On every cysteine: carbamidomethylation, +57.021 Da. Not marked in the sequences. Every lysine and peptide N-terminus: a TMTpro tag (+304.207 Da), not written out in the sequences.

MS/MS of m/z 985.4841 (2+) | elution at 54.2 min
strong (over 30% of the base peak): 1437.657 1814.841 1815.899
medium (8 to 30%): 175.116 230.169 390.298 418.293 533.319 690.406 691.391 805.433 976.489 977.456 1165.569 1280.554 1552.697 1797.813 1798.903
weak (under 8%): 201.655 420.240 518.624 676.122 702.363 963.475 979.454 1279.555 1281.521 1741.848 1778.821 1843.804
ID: IDSANMNDDITTSLR (confident)
Mods: only the fixed ones
Theoretical neutral mass: 1968.9747 Da
Error: -10.7 ppm
Backbone bonds with an ion: 7 of 14
Protein: Exosome complex exonuclease RRP44 (DIS3, Q9Y2L1)
Protein positions: 597-611
Organism: Homo sapiens
Measured neutral mass: 1968.954 Da
Residues whose order the peaks leave open: S3-A4, M6-D8, I10-L14
Peak identities: 1437.657 = y13+, 976.489 = p-H2O++, 533.319 = b2+, 805.433 = b5+, 690.406 = y6+, 1552.697 = y14+, 418.293 = b1+, 1280.554 = b9+, 390.298 = a1+, 1165.569 = b8+, 175.116 = y1+, 691.391 = b4+, 1778.821 = b14-NH3+

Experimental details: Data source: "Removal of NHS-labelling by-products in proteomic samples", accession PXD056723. Species listed for the study: Homo sapiens and Bos taurus. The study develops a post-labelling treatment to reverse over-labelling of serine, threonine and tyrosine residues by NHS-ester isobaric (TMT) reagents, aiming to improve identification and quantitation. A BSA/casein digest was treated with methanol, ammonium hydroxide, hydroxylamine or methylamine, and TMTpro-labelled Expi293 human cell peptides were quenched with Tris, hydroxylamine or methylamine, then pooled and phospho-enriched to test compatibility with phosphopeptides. Sample details: strain: Expi293; material: cell line tryptic peptides; treatment: Tris quench. Digestion protease: trypsin. The instrument was Orbitrap Ascend, and the fragmentation method was HCD.